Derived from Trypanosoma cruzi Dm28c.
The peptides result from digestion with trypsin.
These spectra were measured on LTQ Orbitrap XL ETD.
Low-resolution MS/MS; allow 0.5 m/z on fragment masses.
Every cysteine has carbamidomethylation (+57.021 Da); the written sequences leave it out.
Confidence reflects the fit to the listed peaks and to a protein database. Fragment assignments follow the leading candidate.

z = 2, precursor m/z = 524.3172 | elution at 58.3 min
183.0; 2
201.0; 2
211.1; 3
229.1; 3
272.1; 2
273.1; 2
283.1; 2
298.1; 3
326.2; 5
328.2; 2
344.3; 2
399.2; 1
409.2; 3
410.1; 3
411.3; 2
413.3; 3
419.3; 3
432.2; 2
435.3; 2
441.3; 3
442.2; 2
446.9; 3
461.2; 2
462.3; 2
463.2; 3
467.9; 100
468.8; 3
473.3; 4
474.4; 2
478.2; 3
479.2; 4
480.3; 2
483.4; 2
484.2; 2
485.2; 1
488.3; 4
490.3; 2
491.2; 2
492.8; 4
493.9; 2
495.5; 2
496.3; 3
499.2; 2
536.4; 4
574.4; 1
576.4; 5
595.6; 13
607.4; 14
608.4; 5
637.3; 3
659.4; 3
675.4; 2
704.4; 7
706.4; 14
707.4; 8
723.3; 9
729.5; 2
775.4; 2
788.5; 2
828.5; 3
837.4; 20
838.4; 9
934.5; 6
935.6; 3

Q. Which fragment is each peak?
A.
- y4, 536.4
- y5, 607.4
- y6, 706.4
- y7, 837.4
- y7 2+, 419.3
- y8, 934.5
- y8 2+, 467.9
- b2, 211.1
- b4, 441.3
- b7, 788.5
- a4, 413.3
- y5 isotope, 608.4
- y6 isotope, 707.4
- y7 isotope, 838.4
- y8 isotope, 935.6

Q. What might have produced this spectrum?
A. LPMVAYIIK
Certainty: confident

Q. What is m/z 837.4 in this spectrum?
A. The peak at m/z 837.4 is y7: the last 7 residues (MVAYIIK), charge 1+.

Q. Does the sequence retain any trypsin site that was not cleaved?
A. No missed cleavages.